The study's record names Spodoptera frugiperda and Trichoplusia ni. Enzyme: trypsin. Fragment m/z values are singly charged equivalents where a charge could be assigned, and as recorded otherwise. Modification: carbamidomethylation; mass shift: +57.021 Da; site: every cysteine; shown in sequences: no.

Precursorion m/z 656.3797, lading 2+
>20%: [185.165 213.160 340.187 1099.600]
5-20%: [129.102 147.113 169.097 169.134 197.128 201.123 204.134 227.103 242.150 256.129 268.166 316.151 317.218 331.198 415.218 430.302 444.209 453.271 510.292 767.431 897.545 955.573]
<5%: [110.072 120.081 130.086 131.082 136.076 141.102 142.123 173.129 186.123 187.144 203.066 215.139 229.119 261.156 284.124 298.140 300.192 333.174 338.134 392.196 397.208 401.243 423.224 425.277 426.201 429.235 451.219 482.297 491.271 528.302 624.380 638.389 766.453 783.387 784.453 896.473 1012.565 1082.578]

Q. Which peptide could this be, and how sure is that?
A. VISDLQPELLGK, 0.99

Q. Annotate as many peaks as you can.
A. a2 185.165, b2 213.160, y10 1099.600, internal PEL 340.187, internal ISD 316.151, y2 204.134, b5-H2O 510.292, y3 317.218, y4 430.302, y7-NH3 767.431, internal PE 227.103, internal PELL 453.271, internal LQ 242.150, b4 415.218, y1-H2O 129.102, y1 147.113, internal IS 201.123, internal SDLQ 444.209, y8 897.545, internal IS-CO 173.129, internal SD 203.066, y9 1012.565, y1-NH3 130.086, b4-H2O 397.208, y2-H2O 186.123, y7 784.453, internal ISD-H2O 298.140, b5 528.302, b3 300.192, y6-H2O 638.389, internal DL 229.119, internal ISDL 429.235, y10-NH3 1082.578

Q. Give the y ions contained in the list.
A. y1, y2, y3, y4, y7, y8, y9 and y10.

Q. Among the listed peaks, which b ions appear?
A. b2, b3, b4 and b5.